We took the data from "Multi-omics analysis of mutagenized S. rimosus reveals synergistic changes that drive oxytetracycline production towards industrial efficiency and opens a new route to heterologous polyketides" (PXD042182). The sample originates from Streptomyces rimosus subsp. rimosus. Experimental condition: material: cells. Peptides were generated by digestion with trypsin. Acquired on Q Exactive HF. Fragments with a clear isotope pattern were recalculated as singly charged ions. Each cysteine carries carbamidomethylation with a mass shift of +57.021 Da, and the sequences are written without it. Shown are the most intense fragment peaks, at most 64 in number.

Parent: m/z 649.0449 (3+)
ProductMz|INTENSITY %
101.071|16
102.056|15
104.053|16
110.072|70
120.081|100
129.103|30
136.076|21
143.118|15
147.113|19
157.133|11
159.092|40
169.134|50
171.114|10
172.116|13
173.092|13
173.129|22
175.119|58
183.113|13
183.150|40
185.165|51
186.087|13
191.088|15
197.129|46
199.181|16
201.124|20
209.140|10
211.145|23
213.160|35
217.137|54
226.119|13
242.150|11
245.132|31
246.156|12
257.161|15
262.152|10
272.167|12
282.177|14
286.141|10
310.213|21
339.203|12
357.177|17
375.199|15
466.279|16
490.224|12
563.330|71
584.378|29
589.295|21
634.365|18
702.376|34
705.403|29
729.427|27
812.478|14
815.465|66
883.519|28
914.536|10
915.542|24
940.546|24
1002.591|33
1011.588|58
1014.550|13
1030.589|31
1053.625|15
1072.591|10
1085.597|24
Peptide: ALRPGGIFAFPIAAPPPPR - 99%
Modifications: none
Molecular formula: C94H145N25O20
Bond coverage: 9 of 18
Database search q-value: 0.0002
Protein match: Ubiquinone/menaquinone biosynthesis methyltransferase (SRIMR7_20290, A0ABY3Z2Y8)
Location: 154-172
Taxon: Streptomyces rimosus
Measured neutral mass: 1944.113 Da
Fragment annotation: 120.081 -> immonium F, 157.133 -> a_2, 175.119 -> y_1, 272.167 -> y_2, 466.279 -> y_4, 563.330 -> y_5, 634.365 -> y_6, 705.403 -> y_7, 812.478 -> b_8, 883.519 -> b_9, 915.542 -> y_9, 1002.591 -> a_10, 1030.589 -> b_10